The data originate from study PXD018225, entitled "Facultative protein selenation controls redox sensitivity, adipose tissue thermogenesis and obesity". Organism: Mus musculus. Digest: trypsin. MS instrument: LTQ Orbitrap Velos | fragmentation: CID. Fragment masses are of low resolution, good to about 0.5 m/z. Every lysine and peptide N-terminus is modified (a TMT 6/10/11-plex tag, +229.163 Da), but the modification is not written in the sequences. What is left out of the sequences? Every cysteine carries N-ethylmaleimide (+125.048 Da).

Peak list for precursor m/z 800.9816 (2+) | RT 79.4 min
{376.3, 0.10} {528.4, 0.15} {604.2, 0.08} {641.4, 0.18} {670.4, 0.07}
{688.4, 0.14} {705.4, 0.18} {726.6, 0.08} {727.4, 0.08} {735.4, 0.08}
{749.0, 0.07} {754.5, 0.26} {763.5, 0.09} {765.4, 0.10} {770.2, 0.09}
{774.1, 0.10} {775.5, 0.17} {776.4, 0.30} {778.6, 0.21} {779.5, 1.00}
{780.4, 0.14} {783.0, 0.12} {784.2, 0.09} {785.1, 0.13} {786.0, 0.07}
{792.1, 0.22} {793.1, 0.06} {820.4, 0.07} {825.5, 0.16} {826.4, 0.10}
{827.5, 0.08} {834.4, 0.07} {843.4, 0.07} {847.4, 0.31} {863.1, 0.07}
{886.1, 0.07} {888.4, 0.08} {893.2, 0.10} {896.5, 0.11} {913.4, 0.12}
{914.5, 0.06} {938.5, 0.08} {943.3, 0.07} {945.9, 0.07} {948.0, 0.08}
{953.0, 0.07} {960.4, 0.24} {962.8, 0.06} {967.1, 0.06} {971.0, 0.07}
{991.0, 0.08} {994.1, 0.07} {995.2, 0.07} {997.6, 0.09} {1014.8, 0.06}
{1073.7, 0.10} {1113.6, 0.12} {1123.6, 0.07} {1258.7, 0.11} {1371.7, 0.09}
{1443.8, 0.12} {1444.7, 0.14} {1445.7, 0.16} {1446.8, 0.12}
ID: LGQLLAATCK
Probability correct: 99%
Calculated monoisotopic mass: 1599.9424 Da; Bonds covered: 8 of 9; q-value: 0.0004; From protein: Integrator complex subunit 8 (Ints8, Q80V86)
Labelled peaks:
mz,ion
376.3,y1
528.4,b3
604.2,y2
641.4,b4
688.4,y3-NH3
705.4,y3
754.5,b5
776.4,y4
792.1,precursor-H2O++
825.5,b6
826.4,b6 M+1
847.4,y5
896.5,b7
960.4,y6
997.6,b8
1073.7,y7
1258.7,y9